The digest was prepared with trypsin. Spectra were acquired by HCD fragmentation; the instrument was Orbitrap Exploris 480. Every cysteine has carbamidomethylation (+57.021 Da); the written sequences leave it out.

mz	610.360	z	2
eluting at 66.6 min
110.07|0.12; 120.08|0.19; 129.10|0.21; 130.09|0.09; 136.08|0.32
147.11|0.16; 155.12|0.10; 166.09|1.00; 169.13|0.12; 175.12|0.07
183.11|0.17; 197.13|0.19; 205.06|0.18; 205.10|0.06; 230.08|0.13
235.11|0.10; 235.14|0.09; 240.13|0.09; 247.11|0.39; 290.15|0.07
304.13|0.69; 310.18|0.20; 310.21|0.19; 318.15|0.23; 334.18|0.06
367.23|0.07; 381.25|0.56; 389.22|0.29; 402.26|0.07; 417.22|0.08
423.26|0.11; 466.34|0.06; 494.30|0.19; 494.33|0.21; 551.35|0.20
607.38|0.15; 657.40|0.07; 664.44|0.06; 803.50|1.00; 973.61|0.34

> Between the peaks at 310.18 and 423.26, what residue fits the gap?
Gap of 113.08 observed, consistent with residue mass 113.08 for leucine or isoleucine (L/I).

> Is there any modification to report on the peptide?
Yes - oxidation on M2.

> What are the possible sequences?
VM(+15.99)GLPVIAIYK [very high]

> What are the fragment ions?
803.50 [y7]; 304.13 [b3]; 381.25 [int PVIA]; 247.11 [b2]; 973.61 [y9]; 136.08 [imm Y]; 389.22 [a4]; 318.15 [int M(+15.99)GL]; 494.33 [int PVIAI]; 129.10 [y1-H2O]; 310.18 [y2]; 197.13 [int PV]; 494.30 [y4]; 310.21 [int LPV]; 205.06 [int M(+15.99)G]; 183.11 [b2-CH4SO]; 147.11 [y1]; 607.38 [y5]; 169.13 [int PV-CO]; 423.26 [y3]; 240.13 [b3-CH4SO]; 130.09 [y1-NH3]; 417.22 [b4]; 402.26 [y7++]; 657.40 [int PVIAIY]; 367.23 [int GLPV]

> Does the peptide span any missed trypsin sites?
Missed cleavages: none.

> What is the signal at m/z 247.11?
That peak, m/z 247.11, is b2: the first 2 residues (VM), charge 1+.

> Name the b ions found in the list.
b2, b3 and b4.

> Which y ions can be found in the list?
y1, y2, y3, y4, y5, y7 and y9.